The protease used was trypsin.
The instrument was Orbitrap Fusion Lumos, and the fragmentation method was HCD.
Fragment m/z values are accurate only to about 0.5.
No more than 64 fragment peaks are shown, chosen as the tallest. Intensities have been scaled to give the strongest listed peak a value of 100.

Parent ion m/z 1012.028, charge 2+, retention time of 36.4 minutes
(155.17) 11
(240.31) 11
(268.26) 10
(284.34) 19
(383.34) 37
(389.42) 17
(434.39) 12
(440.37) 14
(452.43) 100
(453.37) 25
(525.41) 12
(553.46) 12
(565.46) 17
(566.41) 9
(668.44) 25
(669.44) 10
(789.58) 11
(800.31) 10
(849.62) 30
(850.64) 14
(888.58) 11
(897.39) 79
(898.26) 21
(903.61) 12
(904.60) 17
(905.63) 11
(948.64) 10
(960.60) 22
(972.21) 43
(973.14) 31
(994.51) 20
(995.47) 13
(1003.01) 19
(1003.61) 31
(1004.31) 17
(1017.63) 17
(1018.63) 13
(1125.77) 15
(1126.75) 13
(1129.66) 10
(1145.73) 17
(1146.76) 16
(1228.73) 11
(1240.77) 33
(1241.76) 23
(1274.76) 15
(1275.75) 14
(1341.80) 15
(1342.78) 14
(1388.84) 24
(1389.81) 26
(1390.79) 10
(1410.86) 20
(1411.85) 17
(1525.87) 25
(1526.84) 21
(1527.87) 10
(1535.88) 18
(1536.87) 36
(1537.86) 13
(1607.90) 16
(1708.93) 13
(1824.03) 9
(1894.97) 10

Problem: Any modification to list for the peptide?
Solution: No reportable modification.

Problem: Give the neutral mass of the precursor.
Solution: With 1.00728 as the proton mass, (m/z − 1.00728) × 2 = 2022.041 Da.

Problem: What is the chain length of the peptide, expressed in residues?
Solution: 19 residues in total.

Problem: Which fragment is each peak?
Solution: y2 at 284.34 | y4 at 452.43 | y5 at 565.46 | y8 at 849.62 | y10 at 1125.77 | y11 at 1240.77 | y13 at 1410.86 | y14 at 1525.87 | y17++ at 897.39 | y4-H2O at 434.39 | y12-H2O++ at 668.44 | b13-H2O at 1341.80 | prec-H2O++ at 1003.01 | y4 isotope at 453.37 | y8 isotope at 850.64 | y10 isotope at 1126.75 | y11 isotope at 1241.76 | b13-H2O isotope at 1342.78 | y13 isotope at 1411.85 | y14 isotope at 1526.84

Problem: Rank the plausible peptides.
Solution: ETPGIDGIDLYGQVIPAHK (0.99)

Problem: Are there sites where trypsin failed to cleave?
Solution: None present.

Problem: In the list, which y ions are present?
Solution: y2, y4, y5, y8, y10, y11, y13, y14 and y17.

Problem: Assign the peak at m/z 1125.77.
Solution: The peak at m/z 1125.77 is y10: the last 10 residues (LYGQVIPAHK), charge 1+.